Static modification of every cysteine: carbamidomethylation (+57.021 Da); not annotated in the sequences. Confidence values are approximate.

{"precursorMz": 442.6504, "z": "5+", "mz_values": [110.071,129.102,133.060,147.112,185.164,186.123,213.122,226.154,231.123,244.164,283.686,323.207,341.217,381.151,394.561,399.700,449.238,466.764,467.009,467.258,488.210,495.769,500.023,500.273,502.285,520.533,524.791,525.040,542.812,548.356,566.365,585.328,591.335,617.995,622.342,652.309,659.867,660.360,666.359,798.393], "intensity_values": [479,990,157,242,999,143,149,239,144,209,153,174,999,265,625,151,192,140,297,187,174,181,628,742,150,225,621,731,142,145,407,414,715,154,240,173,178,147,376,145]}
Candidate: LVDQHLGKHPNFEKPKPPK
Estimated probability: 0.99
Modifications: none | Precursor mass error: -0.5 ppm | Explained intensity: 58% | Neutral mass: 2208.216 Da
Marked peaks: 147.112: y1+ +K, 244.164: y2+ +P, 341.217: y3+ +P, 566.365: y5+ +PK, 283.686: y5++, 542.812: y9++, 591.335: y10++ +P, 394.561: y10+++, 659.867: y11++ +H, 585.328: y15+++, 666.359: y17+++ +DQ, 129.102: y1-H2O+, 226.154: y2-H2O+, 323.207: y3-H2O+, 185.164: a2+, 186.123: GK internal, 381.151: DQH internal, 488.210: PNFE internal, 110.071: imm(H)

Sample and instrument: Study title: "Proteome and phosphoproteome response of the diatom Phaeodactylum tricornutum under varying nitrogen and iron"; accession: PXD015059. Digestion was done with trypsin. Run on LTQ Orbitrap Velos.